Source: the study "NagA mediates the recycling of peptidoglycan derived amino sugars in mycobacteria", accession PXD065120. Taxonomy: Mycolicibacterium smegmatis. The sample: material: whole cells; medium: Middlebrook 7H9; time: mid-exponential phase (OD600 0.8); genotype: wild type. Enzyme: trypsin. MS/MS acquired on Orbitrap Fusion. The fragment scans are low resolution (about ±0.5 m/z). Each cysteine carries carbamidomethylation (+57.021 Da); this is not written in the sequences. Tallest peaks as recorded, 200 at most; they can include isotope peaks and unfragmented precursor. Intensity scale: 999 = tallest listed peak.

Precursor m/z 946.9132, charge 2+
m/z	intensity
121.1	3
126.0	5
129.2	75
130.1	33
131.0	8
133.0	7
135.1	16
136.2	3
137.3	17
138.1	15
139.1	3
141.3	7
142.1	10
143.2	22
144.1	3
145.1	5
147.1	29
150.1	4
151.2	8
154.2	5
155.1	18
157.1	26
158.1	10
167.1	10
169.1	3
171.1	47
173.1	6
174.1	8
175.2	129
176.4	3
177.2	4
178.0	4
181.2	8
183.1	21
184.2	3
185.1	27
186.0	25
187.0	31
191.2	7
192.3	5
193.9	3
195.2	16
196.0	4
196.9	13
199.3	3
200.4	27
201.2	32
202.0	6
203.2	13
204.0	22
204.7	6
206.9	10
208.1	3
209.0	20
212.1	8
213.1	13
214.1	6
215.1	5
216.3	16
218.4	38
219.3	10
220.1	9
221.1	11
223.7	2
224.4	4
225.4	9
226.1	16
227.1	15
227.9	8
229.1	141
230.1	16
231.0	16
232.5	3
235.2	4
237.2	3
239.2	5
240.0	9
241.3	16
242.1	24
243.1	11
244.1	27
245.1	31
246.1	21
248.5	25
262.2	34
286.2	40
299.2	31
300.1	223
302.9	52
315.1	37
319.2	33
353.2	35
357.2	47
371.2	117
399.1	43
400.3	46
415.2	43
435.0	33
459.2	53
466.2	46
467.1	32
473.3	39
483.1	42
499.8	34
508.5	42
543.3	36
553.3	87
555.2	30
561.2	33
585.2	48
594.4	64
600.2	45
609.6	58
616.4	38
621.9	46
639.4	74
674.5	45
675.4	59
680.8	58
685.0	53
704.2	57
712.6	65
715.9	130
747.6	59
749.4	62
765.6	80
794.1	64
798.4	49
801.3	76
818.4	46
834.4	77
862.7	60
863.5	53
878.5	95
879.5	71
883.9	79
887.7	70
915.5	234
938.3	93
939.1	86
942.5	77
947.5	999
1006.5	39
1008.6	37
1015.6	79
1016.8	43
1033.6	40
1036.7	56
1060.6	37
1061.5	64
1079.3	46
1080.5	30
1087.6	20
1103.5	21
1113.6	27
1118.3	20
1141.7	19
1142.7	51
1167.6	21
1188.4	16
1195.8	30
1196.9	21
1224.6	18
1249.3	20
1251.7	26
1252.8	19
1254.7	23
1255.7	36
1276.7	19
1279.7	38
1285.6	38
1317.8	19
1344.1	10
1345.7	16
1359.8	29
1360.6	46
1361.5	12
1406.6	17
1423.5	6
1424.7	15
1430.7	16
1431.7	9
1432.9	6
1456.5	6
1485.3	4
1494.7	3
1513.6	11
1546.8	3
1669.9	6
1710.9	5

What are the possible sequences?
IDAVAGDGDHGQGM[Oxidation]SFGSR (confident, 99%)

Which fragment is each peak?
y1-H2O = 157.1, y1 = 175.2, a2 = 201.2, b2 = 229.1, y2-H2O = 244.1, y2-NH3 = 245.1, y2 = 262.2, b3 = 300.1, y3 = 319.2, a4 = 371.2, b4 = 399.1, y4 = 466.2, y5 = 553.3, parent-H2O(2+) = 938.3, y9 = 942.5, b11 = 1008.6, y10-H2O = 1061.5, y12 = 1251.7, y12 13C = 1252.8, y14-NH3 = 1406.6, y14 = 1423.5

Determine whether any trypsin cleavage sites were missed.
Zero missed sites.